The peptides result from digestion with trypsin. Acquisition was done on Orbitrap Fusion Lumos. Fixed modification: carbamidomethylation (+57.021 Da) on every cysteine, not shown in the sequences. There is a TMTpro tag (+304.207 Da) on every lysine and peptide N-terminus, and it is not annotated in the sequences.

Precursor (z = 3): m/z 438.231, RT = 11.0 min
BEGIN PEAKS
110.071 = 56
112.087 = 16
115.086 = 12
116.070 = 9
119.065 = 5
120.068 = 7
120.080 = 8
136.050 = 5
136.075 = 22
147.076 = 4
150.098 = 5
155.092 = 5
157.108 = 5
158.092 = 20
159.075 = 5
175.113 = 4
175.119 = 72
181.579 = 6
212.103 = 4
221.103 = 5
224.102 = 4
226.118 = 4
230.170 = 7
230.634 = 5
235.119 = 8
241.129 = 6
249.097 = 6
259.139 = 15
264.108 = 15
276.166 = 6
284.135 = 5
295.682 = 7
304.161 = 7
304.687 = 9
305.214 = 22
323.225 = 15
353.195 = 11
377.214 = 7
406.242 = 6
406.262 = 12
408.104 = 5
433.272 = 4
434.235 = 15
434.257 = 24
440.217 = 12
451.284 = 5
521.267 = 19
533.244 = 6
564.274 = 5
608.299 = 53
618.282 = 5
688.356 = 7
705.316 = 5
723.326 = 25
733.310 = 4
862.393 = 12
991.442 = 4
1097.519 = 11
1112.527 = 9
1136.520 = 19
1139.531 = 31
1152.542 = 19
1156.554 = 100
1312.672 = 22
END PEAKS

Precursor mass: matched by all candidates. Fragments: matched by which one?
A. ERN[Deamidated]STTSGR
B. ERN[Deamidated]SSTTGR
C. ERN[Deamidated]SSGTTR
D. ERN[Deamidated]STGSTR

C; ERN[Deamidated]SSGTTR.

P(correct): 99%
Matched peaks:
m/z 175.119: y1+
m/z 276.166: y2+
m/z 377.214: y3+
m/z 434.235: y4+
m/z 521.267: y5+
m/z 608.299: y6+
m/z 723.326: y7+
m/z 440.217: y8++
m/z 434.257: b1+
m/z 295.682: b2++
m/z 353.195: b3++
m/z 157.108: y1-H2O+
m/z 158.092: y1-NH3+
m/z 259.139: y2-NH3+
m/z 705.316: y7-H2O+
m/z 862.393: y8-NH3+
m/z 688.356: b3-NH3+
m/z 406.262: a1+
m/z 1312.672: p+
m/z 112.087: immonium R-NH3
m/z 305.214: cleaved tag